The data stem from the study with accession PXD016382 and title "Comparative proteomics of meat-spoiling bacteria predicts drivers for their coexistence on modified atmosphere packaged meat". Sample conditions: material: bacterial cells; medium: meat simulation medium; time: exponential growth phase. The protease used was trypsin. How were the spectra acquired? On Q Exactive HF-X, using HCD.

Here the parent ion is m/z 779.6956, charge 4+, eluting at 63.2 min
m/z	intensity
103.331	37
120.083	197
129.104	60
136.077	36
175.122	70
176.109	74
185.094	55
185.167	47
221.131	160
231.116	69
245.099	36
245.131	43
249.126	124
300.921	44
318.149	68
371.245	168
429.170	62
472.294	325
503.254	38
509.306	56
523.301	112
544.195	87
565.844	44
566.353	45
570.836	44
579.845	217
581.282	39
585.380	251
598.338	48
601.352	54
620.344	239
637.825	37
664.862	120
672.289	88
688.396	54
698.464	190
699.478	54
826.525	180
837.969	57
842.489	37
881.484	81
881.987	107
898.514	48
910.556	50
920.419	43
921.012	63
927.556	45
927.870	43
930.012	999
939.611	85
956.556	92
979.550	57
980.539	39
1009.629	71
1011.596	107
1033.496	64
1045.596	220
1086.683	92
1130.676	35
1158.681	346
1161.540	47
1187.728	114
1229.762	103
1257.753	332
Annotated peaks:
120.083	Imm-F
175.122	y1
185.094	int(SP)
221.131	a2
231.116	b2-H2O
245.131	int(PF)
249.126	b2
318.149	b3-H2O
371.245	y3
429.170	int(PSED)
472.294	y4
523.301	b9++
544.195	int(PSEDD)
570.836	b10-H2O++
579.845	b10++
585.380	y5
620.344	y16+++
672.289	int(PSEDDK)
698.464	y6
826.525	y7
837.969	y14++
881.484	y15++
881.987	y15++ isotope
921.012	y16-H2O++
930.012	y16++
939.611	y8
956.556	y25+++
979.550	y17++
1045.596	b9
1086.683	y9
1158.681	b10
1187.728	y10
1229.762	a11
1257.753	b11
Best hit: FTSPVRPFILVPSEDDKTFIQLITPVR (confidence 99%)
Mods: none
Formula: C146H231N35O40
Calculated monoisotopic mass: 3114.7118 Da
Intensity explained: 78%
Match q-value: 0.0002
Measured neutral mass: 3114.753 Da